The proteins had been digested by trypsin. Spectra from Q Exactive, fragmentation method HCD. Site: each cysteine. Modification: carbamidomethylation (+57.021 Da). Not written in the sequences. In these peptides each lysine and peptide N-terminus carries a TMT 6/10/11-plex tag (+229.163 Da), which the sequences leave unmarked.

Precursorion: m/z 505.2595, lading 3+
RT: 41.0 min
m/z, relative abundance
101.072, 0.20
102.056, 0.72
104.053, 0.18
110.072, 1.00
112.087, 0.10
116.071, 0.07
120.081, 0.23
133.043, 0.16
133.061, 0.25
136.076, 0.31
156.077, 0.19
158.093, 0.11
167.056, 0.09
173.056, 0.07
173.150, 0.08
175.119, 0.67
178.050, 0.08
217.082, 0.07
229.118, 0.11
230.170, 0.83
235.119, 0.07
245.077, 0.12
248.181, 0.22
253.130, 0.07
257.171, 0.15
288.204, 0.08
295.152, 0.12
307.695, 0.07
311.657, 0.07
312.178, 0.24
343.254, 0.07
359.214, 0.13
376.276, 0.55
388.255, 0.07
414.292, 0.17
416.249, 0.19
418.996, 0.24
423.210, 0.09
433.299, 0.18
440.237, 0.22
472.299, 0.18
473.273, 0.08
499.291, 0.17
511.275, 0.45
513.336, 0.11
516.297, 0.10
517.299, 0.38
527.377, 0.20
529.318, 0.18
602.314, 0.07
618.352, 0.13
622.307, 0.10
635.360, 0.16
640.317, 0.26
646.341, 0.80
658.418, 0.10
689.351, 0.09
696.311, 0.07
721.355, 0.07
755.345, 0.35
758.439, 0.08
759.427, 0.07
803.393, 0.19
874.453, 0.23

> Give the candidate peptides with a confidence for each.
{"WTELDEAQHR": 0.99}

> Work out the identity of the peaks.
175.12  y1
312.18  y2
440.24  y3
511.28  y4
640.32  y5
755.35  y6
416.25  b1
517.30  b2
646.34  b3
759.43  b4
874.45  b5
158.09  y1-17
295.15  y2-17
423.21  y3-17
622.31  y5-18
311.66  y5-18^2+
499.29  b2-18
388.26  a1
618.35  a3
217.08  internal DE-28
229.12  internal LD
245.08  internal DE
101.07  Imm-Q
102.06  Imm-E
110.07  Imm-H
112.09  Imm-R-17
230.17  intact tag

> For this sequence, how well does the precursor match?
By calculation the m/z is 505.2581, which means an error of +2.8 ppm.

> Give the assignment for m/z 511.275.
You are looking at y4 at m/z 511.275, which corresponds to the last 4 residues (AQHR), charge 1+.

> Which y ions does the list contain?
y1, y2, y3, y4, y5 and y6.

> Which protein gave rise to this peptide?
Striatin interacting protein 1 (STRIP1, I3KRV8), residues 115 to 124.